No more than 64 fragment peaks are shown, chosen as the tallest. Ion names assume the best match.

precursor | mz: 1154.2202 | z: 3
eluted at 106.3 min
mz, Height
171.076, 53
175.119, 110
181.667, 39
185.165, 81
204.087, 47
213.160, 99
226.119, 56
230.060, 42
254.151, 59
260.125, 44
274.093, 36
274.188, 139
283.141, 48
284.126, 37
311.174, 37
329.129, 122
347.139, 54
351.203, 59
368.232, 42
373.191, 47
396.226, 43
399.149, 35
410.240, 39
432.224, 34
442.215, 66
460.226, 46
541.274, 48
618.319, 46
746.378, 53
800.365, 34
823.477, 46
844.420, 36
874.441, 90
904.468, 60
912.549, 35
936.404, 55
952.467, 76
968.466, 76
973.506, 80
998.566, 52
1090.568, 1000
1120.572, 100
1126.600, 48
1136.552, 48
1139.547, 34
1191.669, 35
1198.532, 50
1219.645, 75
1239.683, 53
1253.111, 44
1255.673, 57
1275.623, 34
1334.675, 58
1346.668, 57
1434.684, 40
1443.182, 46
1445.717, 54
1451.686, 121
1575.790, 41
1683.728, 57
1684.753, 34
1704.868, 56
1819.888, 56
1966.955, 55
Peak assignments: 274.188 = y2 | 329.129 = internal-VC[+57.0215]S-H2O | 1451.686 = y25^2 | 175.119 = y1 | 1120.572 = y9 | 213.160 = b2 | 874.441 = y7 | 185.165 = a2 | 973.506 = y8 | 1219.645 = y10 | 442.215 = b4-H2O | 254.151 = internal-VPG | 1334.675 = y11 | 1704.868 = y14 | 1819.888 = y15 | 1966.955 = y16 | 1445.717 = y12-NH3 | 347.139 = internal-VC[+57.0215]S | 746.378 = y6 | 373.191 = b3 | 1443.182 = y25-NH3^2 | 460.226 = b4 | 618.319 = y5 | 284.126 = internal-PGE | 844.420 = y14-NH3^2 | 399.149 = internal-PGED
Proposed sequence: LVC[+57.0215]SVPGEDGIETHFDELQDVFVQQTQDVR [99%]
Monoisotopic mass: 3459.6253 Da | Precursor error: +3.9 ppm | Intensity explained: 40% | Backbone bonds with an ion: 16 of 29 | Species: Homo sapiens | Neutral mass: 3459.639 Da

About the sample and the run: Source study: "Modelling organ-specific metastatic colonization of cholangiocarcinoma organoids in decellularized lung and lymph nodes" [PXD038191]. The specimen is from Homo sapiens. Conditions of this sample: material: decellularized lung tissue. Digestion: trypsin. Instrument: Orbitrap Fusion Lumos (fragmentation by HCD).